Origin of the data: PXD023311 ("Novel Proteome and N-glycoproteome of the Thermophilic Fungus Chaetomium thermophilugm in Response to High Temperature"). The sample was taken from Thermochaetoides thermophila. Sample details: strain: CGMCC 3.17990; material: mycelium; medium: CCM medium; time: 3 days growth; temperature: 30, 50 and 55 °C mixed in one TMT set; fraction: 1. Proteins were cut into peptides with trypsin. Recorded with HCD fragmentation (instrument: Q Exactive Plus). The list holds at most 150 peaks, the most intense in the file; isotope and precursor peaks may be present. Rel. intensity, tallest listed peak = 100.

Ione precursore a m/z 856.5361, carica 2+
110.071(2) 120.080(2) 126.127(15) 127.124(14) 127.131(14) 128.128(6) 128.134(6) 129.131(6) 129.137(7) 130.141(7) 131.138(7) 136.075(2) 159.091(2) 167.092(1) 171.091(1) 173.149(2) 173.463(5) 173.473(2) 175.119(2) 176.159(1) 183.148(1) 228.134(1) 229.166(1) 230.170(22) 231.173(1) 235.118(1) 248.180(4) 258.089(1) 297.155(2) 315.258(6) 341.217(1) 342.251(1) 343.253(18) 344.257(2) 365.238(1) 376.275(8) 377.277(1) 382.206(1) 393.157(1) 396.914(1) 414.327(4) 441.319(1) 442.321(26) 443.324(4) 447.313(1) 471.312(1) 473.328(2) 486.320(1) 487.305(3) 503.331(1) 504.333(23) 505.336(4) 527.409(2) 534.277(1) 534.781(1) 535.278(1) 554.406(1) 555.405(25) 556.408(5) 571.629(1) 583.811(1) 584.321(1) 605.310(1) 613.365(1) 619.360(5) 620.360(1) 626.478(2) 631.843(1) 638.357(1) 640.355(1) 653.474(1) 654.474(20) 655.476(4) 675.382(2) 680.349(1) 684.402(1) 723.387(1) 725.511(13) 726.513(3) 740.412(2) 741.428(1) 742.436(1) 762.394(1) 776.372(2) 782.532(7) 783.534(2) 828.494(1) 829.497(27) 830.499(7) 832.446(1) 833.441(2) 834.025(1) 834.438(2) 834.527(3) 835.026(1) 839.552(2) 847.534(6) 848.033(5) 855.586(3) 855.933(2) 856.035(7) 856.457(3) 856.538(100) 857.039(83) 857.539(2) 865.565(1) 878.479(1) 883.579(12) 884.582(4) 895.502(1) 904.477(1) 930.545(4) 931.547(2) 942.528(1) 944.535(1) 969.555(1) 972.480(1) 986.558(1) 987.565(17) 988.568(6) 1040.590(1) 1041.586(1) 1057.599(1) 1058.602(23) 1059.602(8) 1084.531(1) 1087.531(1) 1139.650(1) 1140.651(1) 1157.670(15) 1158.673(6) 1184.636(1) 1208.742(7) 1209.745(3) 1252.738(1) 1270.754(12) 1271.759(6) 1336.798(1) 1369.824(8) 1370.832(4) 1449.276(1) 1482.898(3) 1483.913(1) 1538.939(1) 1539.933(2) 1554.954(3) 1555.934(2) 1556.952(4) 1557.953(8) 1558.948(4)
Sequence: [TMT6plex]-LVIVAGTPLDQK[TMT6plex]
Est. probability: 99%
Precursor mass error: -4.3 ppm; Intensity explained: 84%; Cleavages seen: 10 of 11; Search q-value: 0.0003; Protein: Pirin-like protein (CTHT_0004730, G0RXY5); Protein positions: 255-266; Stretches of unproven order: P8-L9
Annotation:
reporter	126.127
reporter	127.124
reporter	127.131
reporter	128.128
reporter	128.134
reporter	129.131
reporter	129.137
reporter	130.141
reporter	131.138
int(VAG)	228.134
whole tag	230.170
whole tag 13C	231.173
a1	315.258
int(IVAG)	341.217
b1	343.253
b1 13C	344.257
y1	376.275
y1 13C	377.277
a2	414.327
b2	442.321
b2 13C	443.324
y2-H2O	486.320
y2-NH3	487.305
y2	504.333
y2 13C	505.336
a3	527.409
b3	555.405
b3 13C	556.408
y3	619.360
y3 13C	620.360
a4	626.478
b4	654.474
b4 13C	655.476
b5	725.511
b5 13C	726.513
b6	782.532
b6 13C	783.534
y5	829.497
y5 13C	830.499
prec-H2O²⁺	847.534
prec-H2O²⁺ 13C	848.033
a7	855.586
prec²⁺	856.538
prec²⁺ 13C	857.039
prec²⁺ 13C2	857.539
b7-H2O	865.565
b7	883.579
b7 13C	884.582
y6	930.545
y6 13C	931.547
y7-H2O	969.555
y7	987.565
y7 13C	988.568
y8-H2O	1040.590
y8-H2O 13C	1041.586
y8	1058.602
y8 13C	1059.602
y9-H2O	1139.650
y9-H2O 13C	1140.651
y9	1157.670
y9 13C	1158.673
b10	1208.742
b10 13C	1209.745
y10-H2O	1252.738
y10	1270.754
y10 13C	1271.759
b11	1336.798
y11	1369.824
y11 13C	1370.832